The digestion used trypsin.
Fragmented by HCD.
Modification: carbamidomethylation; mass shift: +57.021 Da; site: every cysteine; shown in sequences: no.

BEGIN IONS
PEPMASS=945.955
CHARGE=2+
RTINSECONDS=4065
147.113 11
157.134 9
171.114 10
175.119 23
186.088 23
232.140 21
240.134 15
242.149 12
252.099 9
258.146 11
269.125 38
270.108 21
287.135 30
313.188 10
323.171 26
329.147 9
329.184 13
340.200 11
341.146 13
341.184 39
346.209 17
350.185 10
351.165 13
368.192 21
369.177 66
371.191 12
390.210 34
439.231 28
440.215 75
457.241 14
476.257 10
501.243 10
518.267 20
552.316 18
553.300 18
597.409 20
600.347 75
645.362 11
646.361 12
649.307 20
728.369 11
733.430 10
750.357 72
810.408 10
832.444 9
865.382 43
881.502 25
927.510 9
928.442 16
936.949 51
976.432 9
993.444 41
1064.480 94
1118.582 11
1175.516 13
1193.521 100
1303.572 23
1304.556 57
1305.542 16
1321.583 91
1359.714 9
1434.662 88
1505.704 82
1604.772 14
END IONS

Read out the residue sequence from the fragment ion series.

A precursor at m/z 945.955 with charge 2+ means a neutral mass of 1889.895 Da.

Series: y; read from: C-terminus; start: water plus a proton (19.018):
y1 175.119: +156.101 = R
y2 232.140: +57.021 = G
y4 390.210: +158.070 = possibly A + S, or G + T (order not shown)
y5 518.267: +128.057 = Q
y6 649.307: +131.040 = M
y7 750.357: +101.050 = T
y8 865.382: +115.025 = D
y9 993.444: +128.062 = Q
y10 1064.480: +71.036 = A
y11 1193.521: +129.041 = E
y12 1321.583: +128.062 = Q
y13 1434.662: +113.079 = L/I
y14 1505.704: +71.042 = A
y15 1604.772: +99.068 = V
Taking the last y ion from MH+ leaves 286.13 = residues not identified by this step

From a start of one proton (1.007), the b ions read from the N-terminal end:
b2 186.088: +185.081 = possibly A + N, or G + Q (order not shown)
b3 287.135: +101.047 = T
b5 457.241: +170.106 = possibly A + V, or G + L/I (order not shown)

What the steps support is {185.081}TVALQEAQDTMQ{158.070}GR; they leave the rest open. Read L as L or I.

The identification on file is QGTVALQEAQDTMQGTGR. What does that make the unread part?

- QG: calculated 185.080, observed 185.081
- GT: calculated 158.069, observed 158.070
Peptide mass: 1889.890 Da (calculated).

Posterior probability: 99%
Marked peaks: internal VA = 171.114; y(1)+ = 175.119; b(2)+ = 186.088; y(2)+ = 232.140; internal GTV-H2O = 240.134; internal LQ = 242.149; internal GTV = 258.146; b(3)-H2O+ = 269.125; b(3)-NH3+ = 270.108; b(3)+ = 287.135; internal ALQ = 313.188; internal QEA = 329.147; internal GTVA = 329.184; b(4)-H2O+ = 368.192; b(4)-NH3+ = 369.177; internal LQE = 371.191; y(4)+ = 390.210; b(5)-H2O+ = 439.231; b(5)-NH3+ = 440.215; b(5)+ = 457.241; y(5)-NH3+ = 501.243; y(5)+ = 518.267; b(6)-H2O+ = 552.316; b(6)-NH3+ = 553.300; y(6)+ = 649.307; y(7)+ = 750.357; y(8)+ = 865.382; precursor-H2O++ = 936.949; y(9)+ = 993.444; y(10)+ = 1064.480; y(11)-H2O+ = 1175.516; y(11)+ = 1193.521; y(12)-H2O+ = 1303.572; y(12)-NH3+ = 1304.556; y(12)+ = 1321.583; y(13)+ = 1434.662; y(14)+ = 1505.704; y(15)+ = 1604.772